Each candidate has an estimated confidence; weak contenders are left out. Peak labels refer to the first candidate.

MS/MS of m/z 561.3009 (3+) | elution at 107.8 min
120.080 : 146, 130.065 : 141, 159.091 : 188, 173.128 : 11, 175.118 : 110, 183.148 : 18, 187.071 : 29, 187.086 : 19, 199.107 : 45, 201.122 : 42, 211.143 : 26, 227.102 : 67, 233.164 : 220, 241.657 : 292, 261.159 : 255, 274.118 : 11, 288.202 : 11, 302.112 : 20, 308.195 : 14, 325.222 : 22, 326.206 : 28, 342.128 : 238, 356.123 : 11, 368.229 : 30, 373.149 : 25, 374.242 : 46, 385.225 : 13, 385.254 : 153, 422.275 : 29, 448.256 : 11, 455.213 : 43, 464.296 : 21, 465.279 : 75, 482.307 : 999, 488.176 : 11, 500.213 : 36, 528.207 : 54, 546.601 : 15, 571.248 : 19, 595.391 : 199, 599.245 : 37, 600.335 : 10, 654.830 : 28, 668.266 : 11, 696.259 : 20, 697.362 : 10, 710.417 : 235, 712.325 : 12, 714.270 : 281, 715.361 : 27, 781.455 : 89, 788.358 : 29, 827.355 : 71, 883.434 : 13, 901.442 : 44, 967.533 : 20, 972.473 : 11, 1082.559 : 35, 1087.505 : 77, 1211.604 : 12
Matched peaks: y4 (482.307), y4^2+ (241.657), PEDWAD internal (714.270), b2 (261.159), PED internal (342.128), y6 (710.417), a2 (233.164), y5 (595.391), immonium W (159.091), y3 (385.254), immonium F (120.080), y1 (175.118), y7 (781.455), b9 (1087.505), y4-NH3 (465.279), PE internal (227.102), PEDW internal (528.207), b3 (374.242), PE-CO internal (199.107), b7 (901.442), LPED internal (455.213), PEDWA internal (599.245), y9 (1082.559), y3-NH3 (368.229), AD internal (187.071), y11^2+ (654.830), b6 (715.361), LP internal (211.143), DWA internal (373.149), y4-H2O (464.296), DW internal (302.112), y8 (967.533), LP-CO internal (183.148), IPP internal (308.195), b7-H2O (883.434), y10 (1211.604), DW-CO internal (274.118), DWAD internal (488.176), y2 (288.202), b8 (972.473), b5 (600.335)
Possible identities: {"FLLPEDWADIPPLR": "very high, 99%"}
Theoretical neutral mass: 1680.8875 Da | Precursor mass error: -4.0 ppm | Intensity explained: 89% | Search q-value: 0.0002 | Source protein: NADH-quinone oxidoreductase subunit C (nuoC, A0A060HQG4) | Species: Nitrososphaera viennensis | Observed mass: 1680.881 Da | Order taken from the database: F1-L2

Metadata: The sample material stems from Nitrososphaera viennensis EN76. The study investigates the subunit composition and structure of the archaeal ammonia monooxygenase (AMO) complex. This dataset holds the in-gel DSSO cross-linking of the AMO band cut from a blue-native PAGE gel of Nitrososphaera viennensis membrane extracts, one sample measured with and without FAIMS at several compensation voltages. The digesting enzyme was trypsin. MS2 spectra: HCD, acquired on Q Exactive HF.